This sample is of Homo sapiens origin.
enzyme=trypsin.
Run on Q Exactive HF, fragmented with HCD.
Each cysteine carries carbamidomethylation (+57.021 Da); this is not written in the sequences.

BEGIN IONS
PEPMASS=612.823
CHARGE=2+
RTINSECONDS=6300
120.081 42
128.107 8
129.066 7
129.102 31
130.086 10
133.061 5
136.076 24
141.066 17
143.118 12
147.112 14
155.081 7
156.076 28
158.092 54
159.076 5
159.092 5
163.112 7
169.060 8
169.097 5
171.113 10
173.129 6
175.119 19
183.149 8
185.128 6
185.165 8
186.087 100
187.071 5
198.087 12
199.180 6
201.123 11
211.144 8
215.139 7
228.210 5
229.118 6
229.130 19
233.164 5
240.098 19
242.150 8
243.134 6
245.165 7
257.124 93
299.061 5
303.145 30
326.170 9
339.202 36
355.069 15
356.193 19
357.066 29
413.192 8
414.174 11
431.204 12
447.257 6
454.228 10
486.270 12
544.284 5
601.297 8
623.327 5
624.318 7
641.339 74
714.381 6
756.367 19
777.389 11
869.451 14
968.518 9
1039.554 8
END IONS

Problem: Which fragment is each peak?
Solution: 156.08 y1; 303.15 y2; 431.20 y3; 544.28 y4; 641.34 y5; 756.37 y6; 869.45 y7; 968.52 y8; 1039.55 y9; 186.09 b2; 257.12 b3; 356.19 b4; 413.19 y3-H2O; 414.17 y3-NH3; 624.32 y5-NH3; 169.06 b2-NH3; 240.10 b3-NH3; 158.09 a2; 229.13 a3; 143.12 internal-AV-CO; 171.11 internal-AV; 183.15 internal-PL-CO; 201.12 internal-ID-CO; 211.14 internal-PL; 229.12 internal-ID; 242.15 internal-LQ; 326.17 internal-IDP; 339.20 internal-PLQ; 454.23 internal-DPLQ; 486.27 internal-PLQF; 120.08 Imm-F

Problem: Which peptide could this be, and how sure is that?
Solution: NAAVIDPLQFH (prob. 99%)

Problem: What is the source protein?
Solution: Ribosomal protein S6 kinase alpha-5 (RPS6KA5, O75582), residues 387 to 397.

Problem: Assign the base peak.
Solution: The peak at m/z 186.087 is assigned to b2, which represents the first 2 residues (NA), charge 1+.

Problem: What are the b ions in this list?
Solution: b2, b3 and b4.

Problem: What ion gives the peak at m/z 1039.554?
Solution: m/z 1039.554 is assigned as y9, that is, the last 9 residues (AVIDPLQFH), charge 1+.